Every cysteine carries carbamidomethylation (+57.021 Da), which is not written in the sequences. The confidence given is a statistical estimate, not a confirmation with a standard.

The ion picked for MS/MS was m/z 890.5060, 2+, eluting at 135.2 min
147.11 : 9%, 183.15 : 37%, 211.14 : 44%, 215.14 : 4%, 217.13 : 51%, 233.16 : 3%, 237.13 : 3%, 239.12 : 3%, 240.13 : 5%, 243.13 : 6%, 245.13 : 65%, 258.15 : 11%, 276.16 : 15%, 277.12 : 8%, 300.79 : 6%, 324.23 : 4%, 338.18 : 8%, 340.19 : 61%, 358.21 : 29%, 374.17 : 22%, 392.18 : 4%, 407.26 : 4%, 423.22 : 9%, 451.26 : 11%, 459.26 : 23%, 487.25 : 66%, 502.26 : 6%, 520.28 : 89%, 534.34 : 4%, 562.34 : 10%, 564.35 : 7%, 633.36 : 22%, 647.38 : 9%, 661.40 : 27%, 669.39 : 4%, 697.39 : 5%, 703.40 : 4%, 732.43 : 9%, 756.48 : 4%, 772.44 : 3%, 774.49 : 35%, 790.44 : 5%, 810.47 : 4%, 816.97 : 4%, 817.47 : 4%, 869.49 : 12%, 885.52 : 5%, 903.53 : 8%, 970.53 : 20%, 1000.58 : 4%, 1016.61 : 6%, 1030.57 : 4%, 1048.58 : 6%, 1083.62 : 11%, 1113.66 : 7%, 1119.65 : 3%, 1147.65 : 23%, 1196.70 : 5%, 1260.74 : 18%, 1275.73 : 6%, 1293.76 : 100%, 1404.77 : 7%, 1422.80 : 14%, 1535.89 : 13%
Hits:
- FPLEPLITHVLPFEK	near certain
Theoretical neutral mass: 1778.9971 Da
Precursor mass error: +0.2 ppm
Matched intensity: 89%
Bonds covered: 14 of 14
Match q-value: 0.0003
Precursor neutral mass: 1778.997 Da
Peak identities: y1 147.11; y2 276.16; y3 423.22; y4 520.28; y5 633.36; y6 732.43; y7 869.49; y8 970.53; y9 1083.62; y10 1196.70; y11 1293.76; y11(2+) 647.38; y12 1422.80; y13 1535.89; y14(2+) 816.97; b2 245.13; b3 358.21; b4 487.25; b6 697.39; b7 810.47; b9 1048.58; b10 1147.65; b11 1260.74; y2-H2O 258.15; y4-H2O 502.26; y11-H2O 1275.73; y12-H2O 1404.77; y12-NH3(2+) 703.40; b9-H2O 1030.57; a2 217.13; a4 459.26; a6 669.39; internal PL-CO 183.15; internal PL 211.14; internal IT 215.14; internal HV 237.13; internal TH 239.12; internal LE 243.13; internal FE 277.12; internal PLI 324.23; internal THV 338.18; internal PLE 340.19; internal PFE 374.17; internal ITHV 451.26; internal PLITH 562.34; internal PLITHV 661.40; y14(2+) isotope 817.47

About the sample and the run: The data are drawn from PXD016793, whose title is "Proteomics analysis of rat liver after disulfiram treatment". The sample derives from Rattus norvegicus. Digestion: trypsin. MS2 spectra: HCD, acquired on Q Exactive.